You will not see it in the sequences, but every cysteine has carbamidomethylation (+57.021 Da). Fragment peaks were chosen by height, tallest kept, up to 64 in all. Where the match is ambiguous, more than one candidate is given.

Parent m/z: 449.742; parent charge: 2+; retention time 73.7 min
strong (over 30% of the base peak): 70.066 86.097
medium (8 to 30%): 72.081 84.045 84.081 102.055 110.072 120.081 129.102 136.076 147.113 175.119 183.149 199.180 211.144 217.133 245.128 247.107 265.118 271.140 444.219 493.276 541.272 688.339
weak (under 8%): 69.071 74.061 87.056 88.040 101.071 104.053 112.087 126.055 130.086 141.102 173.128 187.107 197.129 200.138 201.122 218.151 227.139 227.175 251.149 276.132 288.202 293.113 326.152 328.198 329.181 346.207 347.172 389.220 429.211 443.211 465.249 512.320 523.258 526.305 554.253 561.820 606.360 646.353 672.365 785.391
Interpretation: LPFPPGDR
Estimated confidence: 99%
Bond coverage: 5 of 7
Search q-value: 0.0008
Source protein: Actin-binding LIM protein 2 (Ablim2, Q8BL65)
Organism: Mus musculus
Neutral mass: 897.469 Da
Ion assignments: immonium P 70.066 | immonium L/I 86.097 | immonium D 88.040 | immonium R-NH3 112.087 | immonium F 120.081 | y1 175.119 | a2 183.149 | b2 211.144 | internal-PF-CO 217.133 | internal-PF 245.128 | y5++ 271.140 | y4 444.219 | y5-H2O 523.258 | y5 541.272 | y6 688.339 | y7 785.391

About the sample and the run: The biological source of the sample is Mus musculus. Experimental condition: material: whole brain lysate immunoprecipitate; treatment: anti-Gαo IP, GTPγS; dose: 100 µM nucleotide; extract: gel plug in-gel tryptic digest. The proteins underwent trypsin digestion. Acquisition: HCD on Q Exactive Plus.